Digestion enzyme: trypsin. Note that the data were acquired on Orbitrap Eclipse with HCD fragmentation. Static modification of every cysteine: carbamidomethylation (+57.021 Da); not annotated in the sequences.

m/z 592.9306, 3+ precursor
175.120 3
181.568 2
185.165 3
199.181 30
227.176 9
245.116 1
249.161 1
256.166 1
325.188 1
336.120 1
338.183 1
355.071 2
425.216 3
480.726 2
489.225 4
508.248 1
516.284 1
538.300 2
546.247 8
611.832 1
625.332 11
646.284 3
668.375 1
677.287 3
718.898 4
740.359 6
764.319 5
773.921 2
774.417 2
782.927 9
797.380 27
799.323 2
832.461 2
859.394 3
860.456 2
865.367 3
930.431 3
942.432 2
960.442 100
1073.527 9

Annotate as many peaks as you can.
y1 175.120, y4 489.225, y4 2+ 245.116, y5 546.247, y6 677.287, y7 764.319, y8 865.367, b4 508.248, b6 799.323, y9-H2O 960.442, y9-H2O 2+ 480.726

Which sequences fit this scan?
ELHQMCLTSMGPCGR, probability 0.99

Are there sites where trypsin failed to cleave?
Zero.

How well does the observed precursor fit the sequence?
Computed m/z 592.9265, giving +7.0 ppm error.

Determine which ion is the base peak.
m/z: 960.442 | Ion: y9-H2O | Description: the last 9 residues (LTSMGPCGR), charge 1+ after loss of water

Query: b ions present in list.
b4 and b6.